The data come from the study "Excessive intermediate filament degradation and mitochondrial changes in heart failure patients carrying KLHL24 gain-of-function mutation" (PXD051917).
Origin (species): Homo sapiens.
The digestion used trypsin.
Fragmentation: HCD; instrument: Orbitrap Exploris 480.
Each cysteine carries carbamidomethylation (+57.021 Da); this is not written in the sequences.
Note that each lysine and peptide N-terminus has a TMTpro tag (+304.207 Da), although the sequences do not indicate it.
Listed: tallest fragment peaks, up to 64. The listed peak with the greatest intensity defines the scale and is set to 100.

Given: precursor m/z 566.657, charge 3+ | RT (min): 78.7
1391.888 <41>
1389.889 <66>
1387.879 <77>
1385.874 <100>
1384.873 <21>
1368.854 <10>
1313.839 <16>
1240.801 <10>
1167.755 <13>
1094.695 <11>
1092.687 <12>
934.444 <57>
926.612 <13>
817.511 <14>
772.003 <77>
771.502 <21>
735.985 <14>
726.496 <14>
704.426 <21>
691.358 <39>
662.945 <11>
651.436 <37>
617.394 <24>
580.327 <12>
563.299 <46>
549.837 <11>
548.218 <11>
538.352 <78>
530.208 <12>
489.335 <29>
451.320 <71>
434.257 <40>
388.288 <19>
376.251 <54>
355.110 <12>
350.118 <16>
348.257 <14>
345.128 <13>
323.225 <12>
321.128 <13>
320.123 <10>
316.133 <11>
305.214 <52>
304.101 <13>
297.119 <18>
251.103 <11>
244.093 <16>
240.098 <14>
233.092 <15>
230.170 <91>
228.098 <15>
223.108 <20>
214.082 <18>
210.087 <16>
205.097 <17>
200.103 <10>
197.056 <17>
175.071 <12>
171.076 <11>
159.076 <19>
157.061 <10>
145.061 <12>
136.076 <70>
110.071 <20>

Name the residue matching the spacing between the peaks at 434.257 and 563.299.
The two peaks differ by 129.042; this matches glutamate (E), residue mass 129.043.

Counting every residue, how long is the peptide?
9 residues.

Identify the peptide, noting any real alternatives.
EEQQDILSK
P(correct): 99%

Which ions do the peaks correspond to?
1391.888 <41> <n/a>
1389.889 <66> <n/a>
1387.879 <77> <n/a>
1385.874 <100> <n/a>
1384.873 <21> <n/a>
1368.854 <10> <n/a>
1313.839 <16> <n/a>
1240.801 <10> <n/a>
1167.755 <13> <n/a>
1094.695 <11> <n/a>
1092.687 <12> <n/a>
934.444 <57> <b5>
926.612 <13> <n/a>
817.511 <14> <n/a>
772.003 <77> <n/a>
771.502 <21> <n/a>
735.985 <14> <n/a>
726.496 <14> <n/a>
704.426 <21> <n/a>
691.358 <39> <b3>
662.945 <11> <n/a>
651.436 <37> <y3>
617.394 <24> <n/a>
580.327 <12> <n/a>
563.299 <46> <b2>
549.837 <11> <n/a>
548.218 <11> <n/a>
538.352 <78> <y2>
530.208 <12> <n/a>
489.335 <29> <n/a>
451.320 <71> <y1>
434.257 <40> <b1>
388.288 <19> <n/a>
376.251 <54> <n/a>
355.110 <12> <n/a>
350.118 <16> <n/a>
348.257 <14> <n/a>
345.128 <13> <n/a>
323.225 <12> <n/a>
321.128 <13> <n/a>
320.123 <10> <n/a>
316.133 <11> <n/a>
305.214 <52> <tag ion>
304.101 <13> <n/a>
297.119 <18> <n/a>
251.103 <11> <n/a>
244.093 <16> <n/a>
240.098 <14> <n/a>
233.092 <15> <n/a>
230.170 <91> <n/a>
228.098 <15> <n/a>
223.108 <20> <n/a>
214.082 <18> <n/a>
210.087 <16> <n/a>
205.097 <17> <n/a>
200.103 <10> <n/a>
197.056 <17> <n/a>
175.071 <12> <n/a>
171.076 <11> <n/a>
159.076 <19> <n/a>
157.061 <10> <n/a>
145.061 <12> <n/a>
136.076 <70> <n/a>
110.071 <20> <n/a>

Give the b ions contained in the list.
b1, b2, b3 and b5.

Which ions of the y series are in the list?
y1, y2 and y3.

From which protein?
Cyclin-G-associated kinase (GAK, O14976), residues 740 to 748.